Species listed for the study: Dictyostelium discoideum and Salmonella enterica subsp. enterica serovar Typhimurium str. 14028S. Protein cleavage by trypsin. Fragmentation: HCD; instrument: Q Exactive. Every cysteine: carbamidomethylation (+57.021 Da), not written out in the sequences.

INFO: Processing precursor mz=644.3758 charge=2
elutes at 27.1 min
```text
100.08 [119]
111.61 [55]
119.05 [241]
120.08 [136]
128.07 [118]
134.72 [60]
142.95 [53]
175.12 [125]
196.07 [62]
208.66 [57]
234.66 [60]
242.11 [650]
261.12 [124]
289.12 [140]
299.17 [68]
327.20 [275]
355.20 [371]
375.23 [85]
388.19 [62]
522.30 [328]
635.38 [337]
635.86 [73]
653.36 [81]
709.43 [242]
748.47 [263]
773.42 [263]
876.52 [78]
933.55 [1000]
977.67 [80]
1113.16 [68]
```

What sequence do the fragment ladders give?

The precursor ion at m/z 644.3758 carries charge 2+, so its neutral mass is 1286.737 Da.

From a start of water plus a proton (19.018), the y ions read from the C-terminal end:
y1 175.12: +156.10 = R
y3 375.23: +200.11 = possibly L/I + S, or T + V
y4 522.30: +147.07 = F
y5 635.38: +113.08 = L/I
y6 748.47: +113.09 = L/I
y7 876.52: +128.05 = Q
y8 933.55: +57.03 = G
Last y ion to MH+: 354.19 = residues left unassigned

b ladder, starting at 1.007 for a proton, read from the N-terminus:
b1 128.07: +127.06 = V with the terminal +27.99
b2 242.11: +114.04 = N
b3 355.20: +113.09 = L/I
b? 653.36: +298.16 = residues left unassigned

What the steps support is [Formyl]-VNLGQLLF[200.11]R; they leave the rest open. Leu and Ile weigh the same, so both are written L.

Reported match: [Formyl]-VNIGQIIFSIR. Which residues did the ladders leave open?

SI accounts for the 200.11 gap (calc. 200.116).
The whole peptide comes to 1286.735 Da, against 1286.737 measured.

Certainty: fairly confident
Peak identities: {"a1": 100.08, "imm F": 120.08, "b1": 128.07, "y1": 175.12, "b2": 242.11, "internal IGQ": 299.17, "a3": 327.20, "b3": 355.20, "y3": 375.23, "y4": 522.30, "y5": 635.38, "parent-NH3++": 635.86, "b6": 653.36, "y6": 748.47, "y7": 876.52, "y8": 933.55}